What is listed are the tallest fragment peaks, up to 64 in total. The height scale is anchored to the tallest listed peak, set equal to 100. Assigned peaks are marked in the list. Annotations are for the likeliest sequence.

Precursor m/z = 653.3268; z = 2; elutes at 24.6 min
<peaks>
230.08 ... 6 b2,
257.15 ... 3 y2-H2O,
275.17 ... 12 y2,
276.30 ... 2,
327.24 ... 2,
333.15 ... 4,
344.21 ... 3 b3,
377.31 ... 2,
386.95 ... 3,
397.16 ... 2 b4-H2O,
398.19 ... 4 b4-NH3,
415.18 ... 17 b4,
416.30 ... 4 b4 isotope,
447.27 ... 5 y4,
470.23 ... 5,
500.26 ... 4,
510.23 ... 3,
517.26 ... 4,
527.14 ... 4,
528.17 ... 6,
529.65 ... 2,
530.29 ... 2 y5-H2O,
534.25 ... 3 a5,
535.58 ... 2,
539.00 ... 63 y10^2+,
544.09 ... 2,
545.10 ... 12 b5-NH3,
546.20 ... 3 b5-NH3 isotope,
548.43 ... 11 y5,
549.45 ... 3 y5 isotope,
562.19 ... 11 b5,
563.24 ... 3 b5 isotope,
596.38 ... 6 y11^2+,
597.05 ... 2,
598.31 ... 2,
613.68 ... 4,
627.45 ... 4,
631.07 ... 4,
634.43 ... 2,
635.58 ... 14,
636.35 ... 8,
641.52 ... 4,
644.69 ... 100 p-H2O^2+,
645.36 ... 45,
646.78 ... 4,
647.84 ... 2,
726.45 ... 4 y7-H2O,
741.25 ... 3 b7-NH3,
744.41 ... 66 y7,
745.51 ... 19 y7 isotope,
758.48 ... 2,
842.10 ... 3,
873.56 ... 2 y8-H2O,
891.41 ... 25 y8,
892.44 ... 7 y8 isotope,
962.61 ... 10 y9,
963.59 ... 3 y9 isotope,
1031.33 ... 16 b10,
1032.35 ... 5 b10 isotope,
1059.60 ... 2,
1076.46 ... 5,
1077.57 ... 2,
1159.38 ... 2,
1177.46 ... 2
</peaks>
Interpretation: NDNAFPVTGDKK
Assignment confidence: 0.99
Not ruled out: none
Modified residues: none
Elemental formula: C56H88N16O20
Calculated mass: 1304.6361 Da
Bonds covered: 8 of 11
Protein: beta-N-acetylhexosaminidase (SAMN02745229_01788, A0A1M5YXQ4)
Organism: Butyrivibrio fibrisolvens
Measured neutral mass: 1304.639 Da
Order not fixed by the main ion series: P6-V7, G9-D10

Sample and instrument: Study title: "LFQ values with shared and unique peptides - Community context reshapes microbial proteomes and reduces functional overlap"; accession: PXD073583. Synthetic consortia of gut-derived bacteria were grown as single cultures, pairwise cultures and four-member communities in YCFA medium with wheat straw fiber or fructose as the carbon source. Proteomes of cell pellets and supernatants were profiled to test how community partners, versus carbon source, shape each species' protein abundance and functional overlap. Recorded for this sample: medium: YCFA medium. Proteins were subjected to digestion with trypsin. Fragmented using CID. Fragment masses are of low resolution, good to about 0.5 m/z.